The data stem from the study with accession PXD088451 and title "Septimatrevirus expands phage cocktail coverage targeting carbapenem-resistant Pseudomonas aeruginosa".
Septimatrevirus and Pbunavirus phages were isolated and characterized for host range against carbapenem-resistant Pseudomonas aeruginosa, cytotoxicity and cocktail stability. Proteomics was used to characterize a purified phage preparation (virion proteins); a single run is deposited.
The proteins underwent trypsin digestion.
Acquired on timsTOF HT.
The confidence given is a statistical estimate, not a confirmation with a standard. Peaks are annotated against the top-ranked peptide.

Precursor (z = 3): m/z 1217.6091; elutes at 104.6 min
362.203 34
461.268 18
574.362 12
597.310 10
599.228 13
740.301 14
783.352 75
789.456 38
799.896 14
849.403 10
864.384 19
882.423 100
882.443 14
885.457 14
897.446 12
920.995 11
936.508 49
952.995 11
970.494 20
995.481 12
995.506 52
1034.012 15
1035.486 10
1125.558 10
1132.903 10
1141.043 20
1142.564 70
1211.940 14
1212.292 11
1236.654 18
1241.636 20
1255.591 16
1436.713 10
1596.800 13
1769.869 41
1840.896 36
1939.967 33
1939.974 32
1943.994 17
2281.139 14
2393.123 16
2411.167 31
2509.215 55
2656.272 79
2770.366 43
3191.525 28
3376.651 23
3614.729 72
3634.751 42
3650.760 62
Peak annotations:
362.203  y3
461.268  y4
574.362  y5
789.456  y7
936.508  y8
1236.654  y12
1596.800  y16
1034.012  y21(2+)
2281.139  y23
1141.043  y23(2+)
2509.215  y25
2656.272  y26
599.228  b5
783.352  b7
882.423  b8
995.506  b9
1142.564  b10
1241.636  b11
1769.869  b16
1840.896  b17
1939.967  b18
897.446  y18-NH3(2+)
2393.123  y24-NH3
3376.651  y33-NH3
1125.558  b10-NH3
1211.940  parent-NH3(3+)
3650.760  parent
Plausible peptides: {"QEPEDALVLFVEDVNAAVDGSTDGGSVFSQLVQSK": "99%"}
PTMs: none
Monoisotopic mass: 3649.7635 Da
Matched intensity: 67%
Cleavages seen: 18 of 34
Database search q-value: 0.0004
Source protein: Capsid and scaffold protein (A0A6M4B771)
Protein positions: 310-344
Precursor neutral mass: 3649.805 Da
Peptide ends: one end was not made by the enzyme